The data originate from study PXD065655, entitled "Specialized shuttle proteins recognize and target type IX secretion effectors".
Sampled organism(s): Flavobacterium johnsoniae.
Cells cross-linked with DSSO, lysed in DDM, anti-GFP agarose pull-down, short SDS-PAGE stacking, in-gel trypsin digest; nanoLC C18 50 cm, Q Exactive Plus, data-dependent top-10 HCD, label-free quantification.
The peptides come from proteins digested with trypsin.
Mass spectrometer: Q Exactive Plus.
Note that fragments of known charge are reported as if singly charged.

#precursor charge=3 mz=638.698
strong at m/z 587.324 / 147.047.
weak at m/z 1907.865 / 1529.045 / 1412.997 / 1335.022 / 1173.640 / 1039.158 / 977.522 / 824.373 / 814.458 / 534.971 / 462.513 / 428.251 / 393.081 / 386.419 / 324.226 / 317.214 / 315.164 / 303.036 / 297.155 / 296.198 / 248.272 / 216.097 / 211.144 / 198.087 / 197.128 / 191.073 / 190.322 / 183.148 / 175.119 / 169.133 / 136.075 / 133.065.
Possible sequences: {"NTVLVTIPVYNIGGALNR": "90%"}
PTMs: none | Chemical formula: C86H144N24O25 | Explained intensity: 61% | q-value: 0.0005
Assignments: y1 +R (175.119), y6 (587.324), y8 +NI (814.458), y9 +Y (977.522), y11 +PV (1173.640), b2 +NT (216.097), b3 +V (315.164), b4 +L (428.251), b2-H2O (198.087), b3-H2O (297.155), internal PV-CO (169.133), internal IP-CO (183.148), internal PV (197.128), internal IP (211.144), immonium Y (136.075)